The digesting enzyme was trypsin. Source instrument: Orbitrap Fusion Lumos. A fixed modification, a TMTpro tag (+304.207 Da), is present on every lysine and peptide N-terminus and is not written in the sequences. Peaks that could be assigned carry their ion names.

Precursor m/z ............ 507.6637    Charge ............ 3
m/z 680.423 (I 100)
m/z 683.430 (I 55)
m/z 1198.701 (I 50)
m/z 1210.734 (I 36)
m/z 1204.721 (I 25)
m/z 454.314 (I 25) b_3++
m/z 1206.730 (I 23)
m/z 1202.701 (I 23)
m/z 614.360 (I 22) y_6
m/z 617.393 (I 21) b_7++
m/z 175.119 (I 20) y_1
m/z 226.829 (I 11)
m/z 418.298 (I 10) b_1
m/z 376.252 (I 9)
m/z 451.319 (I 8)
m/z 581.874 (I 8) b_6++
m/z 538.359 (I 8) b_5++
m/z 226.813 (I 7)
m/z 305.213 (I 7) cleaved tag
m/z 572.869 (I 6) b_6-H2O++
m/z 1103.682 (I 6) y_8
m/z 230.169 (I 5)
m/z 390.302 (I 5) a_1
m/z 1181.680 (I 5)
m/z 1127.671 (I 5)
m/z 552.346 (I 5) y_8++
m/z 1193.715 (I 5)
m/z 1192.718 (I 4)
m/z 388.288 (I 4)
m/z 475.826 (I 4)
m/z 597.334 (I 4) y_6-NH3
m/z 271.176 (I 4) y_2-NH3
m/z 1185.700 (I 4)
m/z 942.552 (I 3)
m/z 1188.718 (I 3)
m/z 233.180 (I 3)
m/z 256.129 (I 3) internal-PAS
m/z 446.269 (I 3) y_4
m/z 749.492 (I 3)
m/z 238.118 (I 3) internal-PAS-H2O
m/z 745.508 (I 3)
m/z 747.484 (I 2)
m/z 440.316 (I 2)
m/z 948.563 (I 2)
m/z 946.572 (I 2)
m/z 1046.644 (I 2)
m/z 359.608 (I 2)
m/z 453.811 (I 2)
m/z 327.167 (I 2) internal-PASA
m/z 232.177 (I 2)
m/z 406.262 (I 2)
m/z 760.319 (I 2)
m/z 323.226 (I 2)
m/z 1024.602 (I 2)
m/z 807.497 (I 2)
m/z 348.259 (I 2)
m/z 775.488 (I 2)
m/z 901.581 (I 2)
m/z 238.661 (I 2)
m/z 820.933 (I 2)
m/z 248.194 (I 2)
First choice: LGKPASAIR [0.99]
Mods: only the fixed ones
Molecular formula: C56[13C]14H123N15[15N]4O17
Calculated monoisotopic mass: 1519.9695 Da
Backbone bonds with an ion: 6 of 8
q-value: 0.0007
Measured neutral mass: 1519.969 Da
Stretches of unproven order: G2-K3, P4-A5